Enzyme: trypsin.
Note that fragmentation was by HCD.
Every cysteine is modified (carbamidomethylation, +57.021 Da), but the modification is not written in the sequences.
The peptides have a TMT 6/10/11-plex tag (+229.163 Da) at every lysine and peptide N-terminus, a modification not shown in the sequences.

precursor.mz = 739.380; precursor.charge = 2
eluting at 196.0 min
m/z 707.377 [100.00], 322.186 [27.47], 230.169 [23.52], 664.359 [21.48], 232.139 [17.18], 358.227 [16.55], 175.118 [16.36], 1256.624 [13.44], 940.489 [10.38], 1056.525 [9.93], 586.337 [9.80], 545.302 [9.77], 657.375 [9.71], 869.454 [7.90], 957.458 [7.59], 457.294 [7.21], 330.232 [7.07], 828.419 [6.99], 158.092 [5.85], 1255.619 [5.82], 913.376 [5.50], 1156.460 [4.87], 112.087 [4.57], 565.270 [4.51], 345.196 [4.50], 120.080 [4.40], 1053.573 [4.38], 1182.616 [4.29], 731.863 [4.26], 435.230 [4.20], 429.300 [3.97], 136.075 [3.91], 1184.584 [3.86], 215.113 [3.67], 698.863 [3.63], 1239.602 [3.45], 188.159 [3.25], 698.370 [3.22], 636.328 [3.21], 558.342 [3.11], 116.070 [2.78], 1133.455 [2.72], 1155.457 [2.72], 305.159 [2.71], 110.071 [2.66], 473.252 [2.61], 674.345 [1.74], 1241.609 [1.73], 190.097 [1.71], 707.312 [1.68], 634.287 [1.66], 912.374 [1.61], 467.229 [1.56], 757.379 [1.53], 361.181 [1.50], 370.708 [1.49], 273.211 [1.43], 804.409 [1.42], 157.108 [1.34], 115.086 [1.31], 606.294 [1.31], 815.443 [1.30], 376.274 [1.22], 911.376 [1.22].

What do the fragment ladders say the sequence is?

Precursor m/z = 739.380, charge = 2+, neutral mass = 1476.745 Da.

y series (read from the C-terminus; start 19.018, water plus a proton):
y1 175.118: +156.100 = R
y2 232.139: +57.021 = G
y3 361.181: +129.042 = E
y5 545.302: +184.121 = perhaps A + L/I (order unknown)
y6 674.345: +129.043 = E
Difference between MH+ and the last y ion: 803.41 = a gap, not read here

b ladder, read from the N-terminal end, beginning with a proton (1.007):
b1 358.227: +357.220 = Q with the terminal +229.16
b2 457.294: +99.067 = V
b3 586.337: +129.043 = E
b4 657.375: +71.038 = A
b5 804.409: +147.034 = M(+15.99)

From these steps alone: QVEAM[Oxidation]E[gap 184.121]EGR.

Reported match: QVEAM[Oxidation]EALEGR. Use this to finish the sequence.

184.121 = AL (calculated 184.121)
Calculated mass 1476.745 Da; observed 1476.745 Da.

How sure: firm
Identified fragments:
112.087 imm R-17
157.108 y1-18
158.092 y1-17
175.118 y1
215.113 y2-17
230.169 whole tag
232.139 y2
330.232 a1
358.227 b1
361.181 y3
429.300 a2
457.294 b2
545.302 y5
558.342 a3
586.337 b3
657.375 b4
674.345 y6
707.377 prec-64^2
757.379 y7-64
804.409 b5
828.419 y8-64
869.454 b6-64
940.489 b7-64
957.458 y9-64
1053.573 b8-64
1056.525 y10-64
1182.616 b9-64